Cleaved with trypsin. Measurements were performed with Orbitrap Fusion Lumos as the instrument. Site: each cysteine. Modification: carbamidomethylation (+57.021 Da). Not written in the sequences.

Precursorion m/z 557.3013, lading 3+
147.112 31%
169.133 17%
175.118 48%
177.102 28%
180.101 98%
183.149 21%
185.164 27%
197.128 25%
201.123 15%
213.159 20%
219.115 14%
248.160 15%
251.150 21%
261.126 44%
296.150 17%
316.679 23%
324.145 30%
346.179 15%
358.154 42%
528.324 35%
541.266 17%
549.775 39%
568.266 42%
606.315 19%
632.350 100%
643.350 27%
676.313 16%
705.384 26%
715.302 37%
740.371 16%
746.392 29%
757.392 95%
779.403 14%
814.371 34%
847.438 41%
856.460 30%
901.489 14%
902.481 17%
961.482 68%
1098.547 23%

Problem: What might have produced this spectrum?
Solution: LM[Oxidation]VVLHNTNPNFVR - 99%

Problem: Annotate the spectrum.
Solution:
y1: 175.118
b2-CH4SO: 197.128
b2: 261.126
y5++: 316.679
int. M[Oxidation]VV: 346.179
y9-NH3++: 541.266
y9++: 549.775
y10++: 606.315
y5: 632.350
y12++: 705.384
y6: 746.392
y7: 847.438
y8: 961.482
y9: 1098.547
Probably mixed in: HWPFM[Oxidation]VVNDAGRPK [z=3] - y1 147.112, b2 324.145, y5 528.324, b4 568.266, y6 643.350, b5 715.302, y7 757.392, b6 814.371, y8 856.460